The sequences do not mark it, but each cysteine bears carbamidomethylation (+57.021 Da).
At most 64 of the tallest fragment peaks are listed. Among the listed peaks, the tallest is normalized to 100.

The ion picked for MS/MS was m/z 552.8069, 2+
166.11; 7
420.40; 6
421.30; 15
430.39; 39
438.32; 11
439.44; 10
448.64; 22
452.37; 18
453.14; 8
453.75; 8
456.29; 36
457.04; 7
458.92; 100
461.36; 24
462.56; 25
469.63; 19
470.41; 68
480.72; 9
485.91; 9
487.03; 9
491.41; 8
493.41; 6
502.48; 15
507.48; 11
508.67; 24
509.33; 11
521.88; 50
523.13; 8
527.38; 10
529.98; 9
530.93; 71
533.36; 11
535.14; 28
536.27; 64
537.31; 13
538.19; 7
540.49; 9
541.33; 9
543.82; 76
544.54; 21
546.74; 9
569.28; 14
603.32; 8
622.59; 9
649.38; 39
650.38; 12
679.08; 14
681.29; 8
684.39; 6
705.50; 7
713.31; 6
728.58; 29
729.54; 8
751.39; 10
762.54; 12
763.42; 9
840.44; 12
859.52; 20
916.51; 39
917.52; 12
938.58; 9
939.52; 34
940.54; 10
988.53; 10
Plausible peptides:
#1 TSGPLLDRVF, probability 99%
Elemental formula: C50H81N13O15
Calculated mass: 1103.5975 Da
Matched intensity: 53%
From protein: Inositol oxygenase (MIOX, Q9UGB7)
Location: 32-41
Species: Homo sapiens
Residues whose order the peaks leave open: none
Labelled peaks:
ion	m/z
y1	166.11
y3	421.30
y7++	430.39
b5-H2O	438.32
b5	456.29
y8++	458.92
b9++	470.41
y9-H2O++	493.41
y9++	502.48
y4	536.27
y4 13C	537.31
p-H2O++	543.82
b6	569.28
y5	649.38
y5 13C	650.38
b7	684.39
y6	762.54
b8	840.44
y7	859.52
y8	916.51
y8 13C	917.52
b9	939.52
b9 13C	940.54

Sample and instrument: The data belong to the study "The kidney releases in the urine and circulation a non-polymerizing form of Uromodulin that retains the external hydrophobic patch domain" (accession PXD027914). Organism of origin: Homo sapiens. Recorded for this sample: method: Orbitrap Fusion Lumos, chymotrypsin digest, CID. Digested with chymotrypsin. Note that fragmentation was by CID. Fragment tolerance: 0.5 m/z.